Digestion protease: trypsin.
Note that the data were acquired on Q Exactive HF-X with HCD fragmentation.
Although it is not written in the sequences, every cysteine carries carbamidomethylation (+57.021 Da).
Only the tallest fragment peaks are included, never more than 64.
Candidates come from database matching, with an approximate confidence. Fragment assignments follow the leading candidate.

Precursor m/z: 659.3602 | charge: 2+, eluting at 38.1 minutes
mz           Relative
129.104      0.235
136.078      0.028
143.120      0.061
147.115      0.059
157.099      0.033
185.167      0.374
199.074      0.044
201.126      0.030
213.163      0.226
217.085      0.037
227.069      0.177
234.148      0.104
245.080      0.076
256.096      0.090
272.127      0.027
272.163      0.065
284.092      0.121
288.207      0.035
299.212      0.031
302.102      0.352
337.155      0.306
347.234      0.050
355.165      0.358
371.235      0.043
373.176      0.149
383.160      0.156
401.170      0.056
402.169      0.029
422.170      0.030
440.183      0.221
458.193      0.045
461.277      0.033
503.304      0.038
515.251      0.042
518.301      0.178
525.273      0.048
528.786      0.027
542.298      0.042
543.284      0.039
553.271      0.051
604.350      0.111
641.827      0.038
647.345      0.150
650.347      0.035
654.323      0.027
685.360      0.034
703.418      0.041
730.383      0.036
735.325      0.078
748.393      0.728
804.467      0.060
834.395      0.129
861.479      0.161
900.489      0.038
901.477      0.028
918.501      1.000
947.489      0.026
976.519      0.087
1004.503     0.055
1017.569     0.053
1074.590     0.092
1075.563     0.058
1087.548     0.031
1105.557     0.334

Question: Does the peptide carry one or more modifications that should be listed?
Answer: The answer is no.

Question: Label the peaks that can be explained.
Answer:
m/z 147.115: y1 +K
m/z 735.325: y6
m/z 834.395: y7 +V
m/z 947.489: y8 +I
m/z 1004.503: y9 +G
m/z 1105.557: y10 +T
m/z 213.163: b2 +IV
m/z 371.235: b4 +TG
m/z 129.104: y1-H2O
m/z 373.176: y3-NH3
m/z 1087.548: y10-H2O
m/z 185.167: a2
m/z 650.347: precursor-H2O++
m/z 272.163: int. TGI

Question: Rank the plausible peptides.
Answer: IVTGIVTDENEK (very high)
Probably co-isolated: EDGVGITEGNLSK/2 at m/z 659.83, with y2 234.148, b2 245.080, b3 302.102, y3 347.234, b4 401.170, b5 458.193, y4 461.277, y5 518.301, y6 647.345, y7 748.393, y8 861.479, y9 918.501, y10 1017.569, y11 1074.590